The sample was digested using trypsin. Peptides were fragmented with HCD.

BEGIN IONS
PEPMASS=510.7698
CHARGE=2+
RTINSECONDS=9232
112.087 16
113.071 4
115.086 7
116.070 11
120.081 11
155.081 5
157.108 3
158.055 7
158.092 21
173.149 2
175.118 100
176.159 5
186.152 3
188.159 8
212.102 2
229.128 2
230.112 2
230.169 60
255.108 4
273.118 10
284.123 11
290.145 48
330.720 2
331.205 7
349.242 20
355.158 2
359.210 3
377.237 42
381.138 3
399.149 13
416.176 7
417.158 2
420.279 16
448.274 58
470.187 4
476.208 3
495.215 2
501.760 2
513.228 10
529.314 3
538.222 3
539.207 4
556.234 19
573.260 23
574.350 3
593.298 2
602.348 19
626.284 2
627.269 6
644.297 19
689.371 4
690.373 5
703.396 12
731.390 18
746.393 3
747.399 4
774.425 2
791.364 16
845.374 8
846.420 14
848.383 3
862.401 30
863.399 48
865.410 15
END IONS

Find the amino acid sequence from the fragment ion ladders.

At charge 2+, a precursor m/z of 510.7698 gives a neutral mass of 1019.525 Da.

y series, C-terminal residue first, counted from water plus a proton (19.018):
y1 175.118: +156.100 = R
y2 290.145: +115.027 = D
y? 476.208: +186.063 = a gap consistent with W, or A + D, or E + G
y? 573.260: +97.052 = P
y? 644.297: +71.037 = A
Last y ion to whole peptide (MH+): 376.24 = F with the terminal +229.16

b series | from N-terminus | start H+ (1.007):
b1 377.237: +376.230 = F with the terminal +229.16
b2 448.274: +71.037 = A
b4 602.348: +154.074 = a gap consistent with G + P
b5 731.390: +129.042 = E
b6 846.420: +115.030 = D
Subtract the last b ion from the whole peptide (MH+, less water): 156.10 = R

Joining the ladders at b 602.348 and y 476.208: 57.02 = G

Peptide matched to the spectrum: [TMT6plex]-FAPGEDR, computed mass 1019.524 Da.

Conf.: high
Identified fragments: 175.12 [y1] | 230.17 [intact tag] | 448.27 [b2] | 290.15 [y2] | 377.24 [b1] | 573.26 [y5] | 158.09 [y1-NH3] | 349.24 [a1] | 556.23 [y5-NH3] | 602.35 [b4] | 644.30 [y6] | 731.39 [b5] | 420.28 [a2] | 112.09 [imm(R-NH3)] | 846.42 [b6] | 399.15 [internal-PGED] | 703.40 [a5] | 284.12 [internal-PGE] | 120.08 [imm(F)] | 273.12 [y2-NH3] | 627.27 [y6-NH3] | 155.08 [internal-PG] | 157.11 [y1-H2O] | 476.21 [y4] | 574.35 [a4] | 355.16 [internal-APGE] | 626.28 [y6-H2O] | 501.76 [prec-H2O²⁺]